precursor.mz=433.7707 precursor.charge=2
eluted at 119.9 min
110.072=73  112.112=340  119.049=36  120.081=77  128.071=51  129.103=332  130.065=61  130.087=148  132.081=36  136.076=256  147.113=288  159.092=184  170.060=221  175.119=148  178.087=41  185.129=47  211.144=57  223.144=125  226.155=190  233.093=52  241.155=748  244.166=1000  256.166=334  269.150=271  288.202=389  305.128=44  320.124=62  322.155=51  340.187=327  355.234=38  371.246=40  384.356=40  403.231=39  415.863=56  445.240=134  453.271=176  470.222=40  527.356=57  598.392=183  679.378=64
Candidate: (+26.02)-ELALAVPK (confidence 0.90)
Calculated monoisotopic mass: 865.5273 Da
Mass error: -0.5 ppm
Peak identities:
147.113	y1
244.166	y2
527.356	y5
598.392	y6
269.150	b2
340.187	b3
453.271	b4
129.103	y1-H2O
130.087	y1-NH3
226.155	y2-H2O
128.071	a1
241.155	a2
185.129	LA internal
256.166	ALA internal
355.234	ALAV internal

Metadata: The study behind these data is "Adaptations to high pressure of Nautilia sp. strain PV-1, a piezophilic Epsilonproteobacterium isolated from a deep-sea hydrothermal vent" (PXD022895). Sampled organism(s): Nautilia sp. PV-1. Cells lysed in Laemmli buffer with sonication and urea, SDS-PAGE gel bands trypsin-digested, peptides desalted on a precolumn and separated on a 75 µm nano column; label-free spectral counting on Q Exactive HF with nanoelectrospray. Experimental condition: strain: PV-1; material: cells; genome: NZ_CP026530. The proteins had been digested by trypsin. Note that the instrument was Q Exactive HF.